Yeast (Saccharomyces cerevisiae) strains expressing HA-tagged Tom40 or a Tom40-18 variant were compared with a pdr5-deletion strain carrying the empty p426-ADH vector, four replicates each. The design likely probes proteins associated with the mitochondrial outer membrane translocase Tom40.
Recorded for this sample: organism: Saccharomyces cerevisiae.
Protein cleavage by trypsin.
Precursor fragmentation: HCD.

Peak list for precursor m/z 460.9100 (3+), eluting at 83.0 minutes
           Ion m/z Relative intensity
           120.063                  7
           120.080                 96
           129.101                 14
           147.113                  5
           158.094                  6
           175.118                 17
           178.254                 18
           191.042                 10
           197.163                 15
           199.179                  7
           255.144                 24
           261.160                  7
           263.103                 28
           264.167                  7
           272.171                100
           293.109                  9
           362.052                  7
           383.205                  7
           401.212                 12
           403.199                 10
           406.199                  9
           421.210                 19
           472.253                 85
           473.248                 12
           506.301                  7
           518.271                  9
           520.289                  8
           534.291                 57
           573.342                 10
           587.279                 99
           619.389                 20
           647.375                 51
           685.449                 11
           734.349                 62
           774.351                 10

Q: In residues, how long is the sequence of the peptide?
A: 11 residues in total.

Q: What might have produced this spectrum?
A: KYELIFDAEPR - confident, 99%

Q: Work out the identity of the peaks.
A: 120.08 F immonium, 158.09 y1-NH3, 175.12 y1, 255.14 y2-NH3, 261.16 internal IF, 263.10 internal FD, 264.17 a2, 272.17 y2, 383.21 y3-H2O, 401.21 y3, 403.20 b3-H2O, 406.20 internal YEL, 421.21 b3, 472.25 y4, 534.29 b4, 587.28 y5, 647.38 b5, 734.35 y6

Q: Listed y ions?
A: y1, y2, y3, y4, y5 and y6.

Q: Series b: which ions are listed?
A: b3, b4 and b5.

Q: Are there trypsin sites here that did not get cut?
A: 1 missed, following K1.

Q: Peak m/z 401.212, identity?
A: The ion at m/z 401.212 is y3, corresponding to the last 3 residues (EPR), charge 1+.